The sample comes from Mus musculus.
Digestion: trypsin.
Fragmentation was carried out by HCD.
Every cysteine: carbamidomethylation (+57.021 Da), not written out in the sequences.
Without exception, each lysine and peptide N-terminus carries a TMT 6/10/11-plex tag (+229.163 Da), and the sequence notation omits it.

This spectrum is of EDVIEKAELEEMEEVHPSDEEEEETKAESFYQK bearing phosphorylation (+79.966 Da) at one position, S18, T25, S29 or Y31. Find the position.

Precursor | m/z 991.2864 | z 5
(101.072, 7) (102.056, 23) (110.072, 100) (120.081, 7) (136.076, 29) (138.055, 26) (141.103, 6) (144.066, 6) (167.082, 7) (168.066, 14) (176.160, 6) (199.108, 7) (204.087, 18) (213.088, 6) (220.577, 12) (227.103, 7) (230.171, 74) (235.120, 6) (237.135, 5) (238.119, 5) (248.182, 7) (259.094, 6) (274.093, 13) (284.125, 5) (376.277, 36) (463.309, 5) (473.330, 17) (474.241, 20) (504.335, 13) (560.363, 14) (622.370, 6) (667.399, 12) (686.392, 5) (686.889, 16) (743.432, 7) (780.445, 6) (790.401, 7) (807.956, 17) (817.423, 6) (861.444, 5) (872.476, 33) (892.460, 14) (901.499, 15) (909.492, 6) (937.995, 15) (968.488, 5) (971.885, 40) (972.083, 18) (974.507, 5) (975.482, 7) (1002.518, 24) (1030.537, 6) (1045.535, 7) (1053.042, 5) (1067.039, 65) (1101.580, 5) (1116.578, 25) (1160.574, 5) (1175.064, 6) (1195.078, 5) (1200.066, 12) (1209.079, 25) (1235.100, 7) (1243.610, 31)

Judged by y(9)(2+) at 780.445, y(11)(2+) at 909.492 and y(15)(2+) at 1160.574, the fit is to S18 and not to T25. Placement on S18 fits y(9)(2+) at 780.445, y(5) at 901.499 and y(6) at 1030.537; placement on S29 does not. Compatible with y(3) at 667.399, y(5) at 901.499 and y(6) at 1030.537: S18. Not compatible: Y31. The modification resides on S18; written in full, EDVIEKAELEEMEEVHPS(ph)DEEEEETKAESFYQK.

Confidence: good
Annotation: 101.072 Imm-Q, 102.056 Imm-E, 110.072 Imm-H, 120.081 Imm-F, 136.076 Imm-Y, 230.171 cleaved tag, 235.120 int. HP, 237.135 int. VH, 259.094 int. EE, 376.277 y(1), 474.241 b(2), 504.335 y(2), 622.370 b(7)(2+), 667.399 y(3), 686.392 b(4), 686.889 b(8)(2+), 743.432 b(9)(2+), 780.445 y(9)(2+), 790.401 b(16)(3+), 807.956 b(10)(2+), 872.476 b(11)(2+), 901.499 y(5), 909.492 y(11)(2+), 937.995 b(12)(2+), 1002.518 b(13)(2+), 1030.537 y(6), 1067.039 b(14)(2+), 1101.580 y(7), 1116.578 b(15)(2+), 1160.574 y(15)(2+), 1195.078 y(16)-H3PO4(2+), 1243.610 y(17)-H3PO4(2+)